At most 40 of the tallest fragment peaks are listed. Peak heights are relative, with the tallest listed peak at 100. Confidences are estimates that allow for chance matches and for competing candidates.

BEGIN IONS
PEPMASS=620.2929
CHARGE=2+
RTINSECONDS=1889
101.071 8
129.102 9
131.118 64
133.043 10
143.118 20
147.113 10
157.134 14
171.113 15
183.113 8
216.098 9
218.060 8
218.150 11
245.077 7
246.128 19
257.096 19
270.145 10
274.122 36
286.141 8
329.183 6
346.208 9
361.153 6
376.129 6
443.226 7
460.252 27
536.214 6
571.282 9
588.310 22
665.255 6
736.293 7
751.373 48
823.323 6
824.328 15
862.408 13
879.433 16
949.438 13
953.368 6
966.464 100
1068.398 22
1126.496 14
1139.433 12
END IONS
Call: LC[+57.0215]SQYQNQAK (99%)
Modifications: carbamidomethylation on C2
Formula: C51H82N16O18S
Calculated mass: 1238.5714 Da
Mass error: -0.1 ppm
Intensity explained: 62%
Bond coverage: 9 of 9
Protein: Serine protease inhibitor Kazal-type 5 (SPINK5, Q9NQ38)
Order not shown by the fragments: none
Fragment ions: immonium Q at 101.071 | y1-H2O at 129.102 | immonium C(cam) at 133.043 | y1 at 147.113 | internal SQ at 216.098 | y2 at 218.150 | a2 at 246.128 | b2 at 274.122 | y3-NH3 at 329.183 | y3 at 346.208 | b3 at 361.153 | internal C[+57.0215]SQ at 376.129 | y4-NH3 at 443.226 | y4 at 460.252 | y5-NH3 at 571.282 | y5 at 588.310 | y6 at 751.373 | y7-NH3 at 862.408 | y7 at 879.433 | y8-NH3 at 949.438 | y8 at 966.464 | y9 at 1126.496

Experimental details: Sample organism: Homo sapiens. The sample: material: stimulated saliva; extract: LysC and trypsin digest; method: nano-LC C18 reversed phase, Q Exactive HF, top12 DDA HCD. The protease used was trypsin. For these spectra the fragmentation method was HCD.